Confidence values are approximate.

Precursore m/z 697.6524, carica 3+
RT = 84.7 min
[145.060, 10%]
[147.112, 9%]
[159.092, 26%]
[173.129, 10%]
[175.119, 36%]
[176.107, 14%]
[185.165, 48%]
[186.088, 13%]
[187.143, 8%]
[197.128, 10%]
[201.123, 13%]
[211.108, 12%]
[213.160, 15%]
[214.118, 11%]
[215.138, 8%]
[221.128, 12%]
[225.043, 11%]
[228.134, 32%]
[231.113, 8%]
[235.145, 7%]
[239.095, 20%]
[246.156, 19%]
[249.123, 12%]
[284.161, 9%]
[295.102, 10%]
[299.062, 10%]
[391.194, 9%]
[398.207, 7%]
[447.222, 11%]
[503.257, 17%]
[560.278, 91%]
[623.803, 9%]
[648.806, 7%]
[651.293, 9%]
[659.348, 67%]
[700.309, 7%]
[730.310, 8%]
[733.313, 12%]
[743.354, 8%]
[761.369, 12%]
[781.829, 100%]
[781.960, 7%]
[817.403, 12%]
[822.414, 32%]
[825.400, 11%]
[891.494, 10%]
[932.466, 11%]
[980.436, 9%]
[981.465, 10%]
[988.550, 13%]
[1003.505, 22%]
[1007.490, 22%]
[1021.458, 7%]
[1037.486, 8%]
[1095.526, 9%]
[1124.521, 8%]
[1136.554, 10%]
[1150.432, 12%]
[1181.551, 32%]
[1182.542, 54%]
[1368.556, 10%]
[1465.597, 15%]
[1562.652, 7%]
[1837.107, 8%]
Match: VQTSLPPFASSDMHSDSER, 0.90
Formula: C87H135N25O33S; Calculated monoisotopic mass: 2089.9375 Da; Precursor error: -1.0 ppm; Backbone bonds with an ion: 8 of 18; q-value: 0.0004; Neutral mass: 2089.935 Da; Order taken from the database: V1-Q2, T3-L5, F8-A9, S10-M13, H14-D16, S17-E18
Marked peaks:
[145.060, 10%] ?
[147.112, 9%] ?
[159.092, 26%] ?
[173.129, 10%] ?
[175.119, 36%] y1
[176.107, 14%] ?
[185.165, 48%] ?
[186.088, 13%] ?
[187.143, 8%] ?
[197.128, 10%] ?
[201.123, 13%] ?
[211.108, 12%] b2-NH3
[213.160, 15%] ?
[214.118, 11%] ?
[215.138, 8%] ?
[221.128, 12%] ?
[225.043, 11%] ?
[228.134, 32%] b2
[231.113, 8%] ?
[235.145, 7%] ?
[239.095, 20%] ?
[246.156, 19%] ?
[249.123, 12%] ?
[284.161, 9%] ?
[295.102, 10%] ?
[299.062, 10%] ?
[391.194, 9%] y3
[398.207, 7%] b4-H2O
[447.222, 11%] ?
[503.257, 17%] ?
[560.278, 91%] ?
[623.803, 9%] ?
[648.806, 7%] ?
[651.293, 9%] ?
[659.348, 67%] ?
[700.309, 7%] ?
[730.310, 8%] y6
[733.313, 12%] y13^2+
[743.354, 8%] ?
[761.369, 12%] ?
[781.829, 100%] y14^2+
[781.960, 7%] ?
[817.403, 12%] ?
[822.414, 32%] ?
[825.400, 11%] ?
[891.494, 10%] ?
[932.466, 11%] ?
[980.436, 9%] ?
[981.465, 10%] ?
[988.550, 13%] ?
[1003.505, 22%] ?
[1007.490, 22%] ?
[1021.458, 7%] ?
[1037.486, 8%] ?
[1095.526, 9%] ?
[1124.521, 8%] ?
[1136.554, 10%] ?
[1150.432, 12%] y10
[1181.551, 32%] ?
[1182.542, 54%] ?
[1368.556, 10%] y12
[1465.597, 15%] y13
[1562.652, 7%] y14
[1837.107, 8%] ?

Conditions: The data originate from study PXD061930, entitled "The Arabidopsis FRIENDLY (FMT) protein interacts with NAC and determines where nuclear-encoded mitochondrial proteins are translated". This one is from Arabidopsis thaliana. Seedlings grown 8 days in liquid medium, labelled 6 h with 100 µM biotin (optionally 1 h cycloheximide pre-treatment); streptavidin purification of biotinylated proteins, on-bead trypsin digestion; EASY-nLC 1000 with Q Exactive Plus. Conditions of this sample: material: seedlings; time: 8 days growth, 6 h biotin labelling; medium: liquid medium; extract: streptavidin-purified biotinylated proteins, on-bead trypsin digest. The digest was prepared with trypsin. Instrument | Q Exactive Plus.